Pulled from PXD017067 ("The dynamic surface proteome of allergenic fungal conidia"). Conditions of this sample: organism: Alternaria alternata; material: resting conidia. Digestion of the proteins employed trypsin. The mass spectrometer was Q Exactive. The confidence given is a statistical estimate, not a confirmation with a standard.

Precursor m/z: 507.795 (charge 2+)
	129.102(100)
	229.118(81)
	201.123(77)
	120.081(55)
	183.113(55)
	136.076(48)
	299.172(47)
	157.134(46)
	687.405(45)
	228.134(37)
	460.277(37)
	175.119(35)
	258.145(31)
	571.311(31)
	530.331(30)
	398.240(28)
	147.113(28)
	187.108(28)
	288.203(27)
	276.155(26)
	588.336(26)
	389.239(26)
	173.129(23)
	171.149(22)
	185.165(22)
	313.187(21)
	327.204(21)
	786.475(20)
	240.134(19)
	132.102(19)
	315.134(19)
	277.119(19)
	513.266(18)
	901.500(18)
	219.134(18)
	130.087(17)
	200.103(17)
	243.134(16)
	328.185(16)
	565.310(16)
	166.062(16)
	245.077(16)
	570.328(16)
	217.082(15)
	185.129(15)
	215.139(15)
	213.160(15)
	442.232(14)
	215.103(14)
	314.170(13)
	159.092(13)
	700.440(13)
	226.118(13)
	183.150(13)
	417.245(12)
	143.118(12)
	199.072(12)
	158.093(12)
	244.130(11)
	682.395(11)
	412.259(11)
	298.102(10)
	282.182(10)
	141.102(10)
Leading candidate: LDVVQAIEK
Confidence in the match: very strong, 99%
Modified residues: none | Formula: C45H79N11O15 | Matched intensity: 46% | Protein: Peptidyl-prolyl cis-trans isomerase (AA0117_g1299, A0A177DYN7) | Measured neutral mass: 1013.575 Da | Order not fixed by the main ion series: none
Matched peaks:
  147.113 y1
  276.155 y2
  389.239 y3
  460.277 y4
  588.336 y5
  687.405 y6
  786.475 y7
  901.500 y8
  229.118 b2
  328.185 b3
  129.102 y1-H2O
  130.087 y1-NH3
  258.145 y2-H2O
  570.328 y5-H2O
  571.311 y5-NH3
  201.123 a2
  299.172 int. VQA
  313.187 int. QAI
  314.170 int. DVV
  327.204 int. VVQ
  398.240 int. VVQA
  442.232 int. DVVQ